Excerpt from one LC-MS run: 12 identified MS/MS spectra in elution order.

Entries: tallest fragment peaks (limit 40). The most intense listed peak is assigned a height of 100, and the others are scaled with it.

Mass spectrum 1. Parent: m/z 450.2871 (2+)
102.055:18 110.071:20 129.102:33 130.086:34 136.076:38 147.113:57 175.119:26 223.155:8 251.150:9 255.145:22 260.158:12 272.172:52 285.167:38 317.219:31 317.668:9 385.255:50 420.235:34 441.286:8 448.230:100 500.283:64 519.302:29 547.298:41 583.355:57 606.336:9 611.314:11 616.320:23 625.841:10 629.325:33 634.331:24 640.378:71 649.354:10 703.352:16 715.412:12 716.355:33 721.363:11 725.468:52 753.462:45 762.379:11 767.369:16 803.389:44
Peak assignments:
- y1, 147.113
- y3, 317.219
- b5, 583.355
- b6, 640.378
- b7, 753.462
- y1-18, 129.102
- y1-17, 130.086
- a7, 725.468
- prec-18^2+, 441.286
Suggested sequence: VRVLDGIK (prob. 90%)
PTMs: none
Probably co-isolated: RQYVSSEDIPR, charge 3, m/z 450.57; its peaks: y1 175.119, y2 272.172, b2 285.167, y3 385.255, b3 448.230, y4 500.283, b4 547.298, y5 629.325, b5 634.331, y6 716.355, b6 721.363, y7 803.389

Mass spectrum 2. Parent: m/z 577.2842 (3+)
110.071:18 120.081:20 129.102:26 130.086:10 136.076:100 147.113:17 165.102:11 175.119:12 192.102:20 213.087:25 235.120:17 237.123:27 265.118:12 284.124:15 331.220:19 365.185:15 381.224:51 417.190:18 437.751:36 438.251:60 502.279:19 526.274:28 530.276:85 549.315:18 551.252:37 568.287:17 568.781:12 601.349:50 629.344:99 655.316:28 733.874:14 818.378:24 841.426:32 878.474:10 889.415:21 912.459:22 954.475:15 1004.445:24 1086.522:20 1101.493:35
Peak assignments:
- y1, 147.113
- y5, 526.274
- y6, 655.316
- y7, 818.378
- y8, 889.415
- y9, 1004.445
- y10, 1101.493
- y10^2+, 551.252
- b3, 417.190
- b4, 530.276
- b5, 629.344
- b7, 841.426
- b8, 912.459
- y1-18, 129.102
- y1-17, 130.086
- a4, 502.279
- a5, 601.349
- PD internal, 213.087
- PDA internal, 284.124
- imm(H), 110.071
- imm(Y), 136.076
Suggested sequence: REMLVPDAYEGHGQK (prob. 99%)
PTMs: none

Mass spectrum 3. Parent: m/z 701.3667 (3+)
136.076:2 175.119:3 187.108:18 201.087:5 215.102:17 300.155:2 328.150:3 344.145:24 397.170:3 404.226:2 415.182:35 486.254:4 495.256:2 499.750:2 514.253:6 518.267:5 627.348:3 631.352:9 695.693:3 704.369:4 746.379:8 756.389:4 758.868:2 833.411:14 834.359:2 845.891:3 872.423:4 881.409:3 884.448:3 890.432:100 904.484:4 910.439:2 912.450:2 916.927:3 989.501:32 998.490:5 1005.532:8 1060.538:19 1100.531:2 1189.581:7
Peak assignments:
- y1, 175.119
- y6, 704.369
- y8, 904.484
- y9, 1005.532
- b5, 627.348
- b6, 756.389
- b7, 884.448
- b8, 998.490
- b8^2+, 499.750
- prec-17^3+, 695.693
Suggested sequence: RVEELEQNVTSLSQDKAR (prob. 90%)
PTMs: none
Probably co-isolated: DVEAVGSDINSAAR, charge 2, m/z 702.34; its peaks: b2 215.102, b3 344.145, y4 404.226, b4 415.182, b5 514.253, y5 518.267, y6 631.352, y7 746.379, y8 833.411, y9 890.432, y10 989.501, y11 1060.538, y12 1189.581

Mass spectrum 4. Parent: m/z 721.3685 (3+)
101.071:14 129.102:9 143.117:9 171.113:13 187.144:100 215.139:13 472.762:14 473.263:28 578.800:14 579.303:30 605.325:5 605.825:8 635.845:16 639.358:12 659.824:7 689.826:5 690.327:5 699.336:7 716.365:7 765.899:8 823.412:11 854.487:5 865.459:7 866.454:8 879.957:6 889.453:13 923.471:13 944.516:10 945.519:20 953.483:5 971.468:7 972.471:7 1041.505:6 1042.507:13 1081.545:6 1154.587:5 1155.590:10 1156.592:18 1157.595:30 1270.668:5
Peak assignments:
- y10^2+, 659.824
- y11^2+, 716.365
- y12^2+, 765.899
- y13^2+, 823.412
- y14^2+, 879.957
- y15^2+, 923.471
- prec^2+, 1081.545
- imm(Q), 101.071
Suggested sequence: TSQSLDVLYGPYQHQNRR (prob. 90%)
PTMs: none

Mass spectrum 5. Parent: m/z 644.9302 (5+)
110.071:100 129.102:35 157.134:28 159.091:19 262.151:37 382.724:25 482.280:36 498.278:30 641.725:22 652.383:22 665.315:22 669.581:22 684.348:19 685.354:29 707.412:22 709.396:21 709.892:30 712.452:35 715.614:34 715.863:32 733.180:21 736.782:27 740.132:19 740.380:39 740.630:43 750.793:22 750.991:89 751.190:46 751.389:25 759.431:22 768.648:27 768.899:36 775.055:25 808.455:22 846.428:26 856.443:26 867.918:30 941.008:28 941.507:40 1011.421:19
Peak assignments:
- y2, 262.151
- y4, 498.278
- y12^2+, 665.315
- b6, 712.452
- b8^2+, 482.280
- b22^3+, 775.055
- b24^3+, 846.428
- imm(H), 110.071
- imm(W), 159.091
Suggested sequence: RVIVPFHNMGGGTKFHISDDGGLTWHVSR (prob. 90%)
PTMs: none

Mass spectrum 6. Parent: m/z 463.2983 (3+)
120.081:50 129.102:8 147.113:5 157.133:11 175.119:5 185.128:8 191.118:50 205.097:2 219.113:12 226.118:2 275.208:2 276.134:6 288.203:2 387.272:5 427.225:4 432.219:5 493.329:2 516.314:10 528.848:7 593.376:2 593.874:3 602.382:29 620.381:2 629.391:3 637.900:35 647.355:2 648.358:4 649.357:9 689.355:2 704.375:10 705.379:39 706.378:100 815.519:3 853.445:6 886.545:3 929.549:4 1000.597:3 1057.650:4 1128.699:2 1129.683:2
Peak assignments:
- y1, 147.113
- y2, 275.208
- y8^2+, 493.329
- y9^2+, 528.848
- y10^2+, 602.382
- y11^2+, 637.900
- b2, 185.128
- b5, 516.314
- b8, 886.545
- y1-18, 129.102
- y10-18^2+, 593.376
- y10-17^2+, 593.874
- y11-17^2+, 629.391
- a2, 157.133
- imm(F), 120.081
Suggested sequence: IAFALRTLLNKK (prob. 99%)
PTMs: none
Probably co-isolated: AFGMEVLR, charge 2, m/z 461.75; its peaks: y1 175.119, b2 219.113, b3 276.134, y2 288.203, y3 387.272, y5 647.355, y6 704.375

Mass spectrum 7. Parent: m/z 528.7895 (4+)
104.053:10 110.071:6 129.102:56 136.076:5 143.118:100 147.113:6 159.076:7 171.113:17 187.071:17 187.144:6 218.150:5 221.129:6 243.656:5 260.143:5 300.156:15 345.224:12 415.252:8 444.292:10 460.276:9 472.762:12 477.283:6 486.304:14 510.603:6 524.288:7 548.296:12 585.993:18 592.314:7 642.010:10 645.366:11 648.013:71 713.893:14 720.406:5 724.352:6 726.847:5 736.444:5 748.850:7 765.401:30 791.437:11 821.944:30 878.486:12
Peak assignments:
- y1, 147.113
- y2, 218.150
- y4, 477.283
- y5, 592.314
- y6, 720.406
- y7, 791.437
- y8^2+, 460.276
- y12^2+, 645.366
- y13^2+, 713.893
- y14^2+, 765.401
- y14^3+, 510.603
- y15^2+, 821.944
- y15^3+, 548.296
- y16^2+, 878.486
- y16^3+, 585.993
- y18^3+, 648.013
- b2, 171.113
- y1-18, 129.102
- a2, 143.118
- prec-18^4+, 524.288
- GE-28 internal, 159.076
- GE internal, 187.071
- MK internal, 260.143
- IGE internal, 300.156
- imm(M), 104.053
- imm(H), 110.071
Suggested sequence: GIGEILCHAAIDKAKDMKAK (prob. 99%)
PTMs: none

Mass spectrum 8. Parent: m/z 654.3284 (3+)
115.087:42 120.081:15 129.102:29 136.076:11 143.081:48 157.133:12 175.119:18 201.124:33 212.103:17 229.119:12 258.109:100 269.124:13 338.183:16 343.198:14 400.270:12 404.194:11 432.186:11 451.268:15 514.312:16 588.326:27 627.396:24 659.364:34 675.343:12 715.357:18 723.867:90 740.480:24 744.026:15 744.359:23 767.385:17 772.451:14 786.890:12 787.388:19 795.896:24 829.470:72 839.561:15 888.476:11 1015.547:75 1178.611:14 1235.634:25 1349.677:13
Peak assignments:
- y1, 175.119
- y2, 338.183
- y3, 451.268
- y4, 588.326
- y5, 659.364
- y6, 772.451
- y7, 829.470
- y8, 1015.547
- y9, 1178.611
- y10, 1235.634
- y11, 1349.677
- y11^2+, 675.343
- y12^2+, 723.867
- y13^2+, 767.385
- y14^2+, 795.896
- b2, 143.081
- b3, 258.109
- y12-17^2+, 715.357
- y14-18^2+, 786.890
- y14-17^2+, 787.388
- a2, 115.087
- PN internal, 212.103
- DL internal, 229.119
- PNG internal, 269.124
- PNGY internal, 432.186
- imm(Y), 136.076
Suggested sequence: AADLGSPNGYWGLAHLYR (prob. 99%)
PTMs: none
Probably co-isolated: VTEKDFVKVDGRHMTPMEEVVVLLNKPR, charge 5, m/z 654.15; its peaks: b2 201.124, y3 400.270, y4 514.312, y5 627.396, y6 740.480

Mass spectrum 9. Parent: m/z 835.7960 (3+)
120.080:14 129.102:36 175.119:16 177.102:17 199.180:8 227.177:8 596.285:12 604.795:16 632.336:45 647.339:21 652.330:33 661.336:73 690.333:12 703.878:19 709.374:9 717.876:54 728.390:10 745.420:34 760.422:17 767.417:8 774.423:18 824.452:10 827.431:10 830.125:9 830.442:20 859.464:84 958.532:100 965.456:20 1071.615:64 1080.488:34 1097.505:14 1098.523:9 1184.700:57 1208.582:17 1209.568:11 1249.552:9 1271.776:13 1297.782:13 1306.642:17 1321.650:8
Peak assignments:
- y1, 175.119
- y5, 632.336
- y6, 745.420
- y7, 859.464
- y8, 958.532
- y9, 1071.615
- y10, 1184.700
- y11, 1297.782
- b6, 690.333
- b8, 965.456
- b9, 1080.488
- b10, 1208.582
- b10^2+, 604.795
- b11^2+, 661.336
- b12^2+, 717.876
- b13^2+, 774.423
- y6-17, 728.390
- b10-17^2+, 596.285
- b11-18^2+, 652.330
- a2, 177.102
- IL-28 internal, 199.180
- IL internal, 227.177
- imm(F), 120.080
Suggested sequence: GFNNTRFQDKILIVNLSQLER (prob. 99%)
PTMs: none

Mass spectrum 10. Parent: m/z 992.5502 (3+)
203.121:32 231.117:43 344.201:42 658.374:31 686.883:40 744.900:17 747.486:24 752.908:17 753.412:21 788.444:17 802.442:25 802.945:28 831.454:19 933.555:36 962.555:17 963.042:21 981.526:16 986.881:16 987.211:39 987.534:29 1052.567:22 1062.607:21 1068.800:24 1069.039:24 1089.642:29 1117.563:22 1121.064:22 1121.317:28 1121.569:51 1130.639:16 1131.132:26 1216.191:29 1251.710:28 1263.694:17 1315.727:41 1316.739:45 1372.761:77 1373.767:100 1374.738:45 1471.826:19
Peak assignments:
- y6, 747.486
- y8, 933.555
- y10, 1089.642
- y12, 1315.727
- y12^2+, 658.374
- y13, 1372.761
- y13^2+, 686.883
- y14, 1471.826
- y21^2+, 1130.639
- y25^2+, 1316.739
- b2, 231.117
- b3, 344.201
- b9, 981.526
- b10, 1052.567
- b14^2+, 752.908
- b15^2+, 802.442
- a2, 203.121
- prec-17^3+, 986.881
- b14^2+ isotope, 753.412
- b15^2+ isotope, 802.945
- prec-17^3+ isotope, 987.211
- y21^2+ isotope, 1131.132
- y13 isotope, 1373.767
Suggested sequence: MVLMAGLHKAPLNQVGPEGVADFLAIRK (prob. 90%)
PTMs: none

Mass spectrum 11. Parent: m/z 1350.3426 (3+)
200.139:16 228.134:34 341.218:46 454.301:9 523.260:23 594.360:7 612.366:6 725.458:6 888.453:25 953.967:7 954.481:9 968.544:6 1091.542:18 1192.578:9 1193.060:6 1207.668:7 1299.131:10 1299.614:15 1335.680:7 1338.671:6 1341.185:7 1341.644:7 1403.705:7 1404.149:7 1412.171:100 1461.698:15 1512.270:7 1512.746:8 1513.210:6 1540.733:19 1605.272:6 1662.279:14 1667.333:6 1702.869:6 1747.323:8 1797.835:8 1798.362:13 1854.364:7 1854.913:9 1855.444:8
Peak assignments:
- y4, 523.260
- y15^2+, 888.453
- y16^2+, 953.967
- y18^2+, 1091.542
- y20^2+, 1192.578
- y23^2+, 1299.131
- y25^2+, 1412.171
- y26^2+, 1461.698
- y28^2+, 1540.733
- y29^2+, 1605.272
- y30^2+, 1662.279
- y32^2+, 1747.323
- y33^2+, 1797.835
- y34^2+, 1854.364
- b2, 228.134
- b3, 341.218
- b4, 454.301
- b6, 612.366
- b7, 725.458
- b9, 968.544
- y12-17, 1403.705
- b6-18, 594.360
- b12-18, 1207.668
- b34-17^2+, 1798.362
- a2, 200.139
Suggested sequence: NLILTGLNEGTVPEGGVSDQFMPEELRETLGIDSFNR with an M+1 precursor (prob. 90%)
PTMs: none

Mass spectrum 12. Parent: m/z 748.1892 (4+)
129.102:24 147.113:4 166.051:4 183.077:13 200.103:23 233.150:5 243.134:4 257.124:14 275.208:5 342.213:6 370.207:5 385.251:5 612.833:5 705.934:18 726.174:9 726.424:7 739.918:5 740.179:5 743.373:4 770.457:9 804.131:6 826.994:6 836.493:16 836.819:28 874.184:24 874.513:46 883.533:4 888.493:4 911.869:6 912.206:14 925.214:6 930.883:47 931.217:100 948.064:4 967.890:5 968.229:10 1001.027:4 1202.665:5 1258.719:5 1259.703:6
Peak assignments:
- y1, 147.113
- y2, 275.208
- y13^2+, 705.934
- y14^2+, 770.457
- y15^2+, 826.994
- y16^2+, 883.533
- y17^2+, 948.064
- y22^3+, 836.493
- y23^3+, 874.184
- y24^3+, 911.869
- y25^3+, 930.883
- b2, 200.103
- b3, 257.124
- b4, 370.207
- b11^2+, 612.833
- y1-18, 129.102
- b2-17, 183.077
- a4, 342.213
- y23^3+ isotope, 874.513
- y24^3+ isotope, 912.206
- y25^3+ isotope, 931.217
Suggested sequence: AQGLIVDRIEELLEPMRLLQGGGILKK (prob. 90%)
PTMs: none

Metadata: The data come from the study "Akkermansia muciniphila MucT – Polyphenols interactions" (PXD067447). The biological source of the sample is Akkermansia muciniphila ATCC BAA-835. The study examines how the gut bacterium Akkermansia muciniphila MucT adapts at the proteome level to dietary proanthocyanidins, with attention to iron acquisition and xenosiderophore uptake. Cultures were grown in basal medium with cranberry PACs, grape skin PACs, urolithin A or a vehicle control, in triplicate, and harvested after 12 and 21 hours. Conditions of this sample: strain: MucT (ATCC BAA-835); material: cells; medium: basal medium; treatment: vehicle control; time: 12 h. Protein cleavage by trypsin. Mass spectrometer: Orbitrap Exploris 480. Fragmentation method: HCD.